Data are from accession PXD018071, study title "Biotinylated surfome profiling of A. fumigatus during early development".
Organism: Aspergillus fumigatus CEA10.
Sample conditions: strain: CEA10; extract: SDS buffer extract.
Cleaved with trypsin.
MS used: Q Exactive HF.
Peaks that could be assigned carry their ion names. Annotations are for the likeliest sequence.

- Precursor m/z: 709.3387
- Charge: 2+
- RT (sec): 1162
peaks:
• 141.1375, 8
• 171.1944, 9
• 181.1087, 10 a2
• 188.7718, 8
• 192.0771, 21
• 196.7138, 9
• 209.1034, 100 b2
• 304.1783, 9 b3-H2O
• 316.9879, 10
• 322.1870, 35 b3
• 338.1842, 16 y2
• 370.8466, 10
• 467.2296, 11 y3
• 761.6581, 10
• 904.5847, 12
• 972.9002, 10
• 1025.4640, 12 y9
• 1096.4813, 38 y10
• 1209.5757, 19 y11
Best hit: AHLASEGGVEEYR 0.90
PTMs: none; Theoretical neutral mass: 1416.6634 Da; Precursor mass error: -0.4 ppm; Intensity explained: 70%; Bonds covered: 5 of 12; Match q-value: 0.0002; Source protein: Acetyl-CoA carboxylase (CUT6, A0A9P8NP38); Position in protein: 582-594; Precursor neutral mass: 1416.663 Da; Order taken from the database: A1-H2, S5-E10, Y12-R13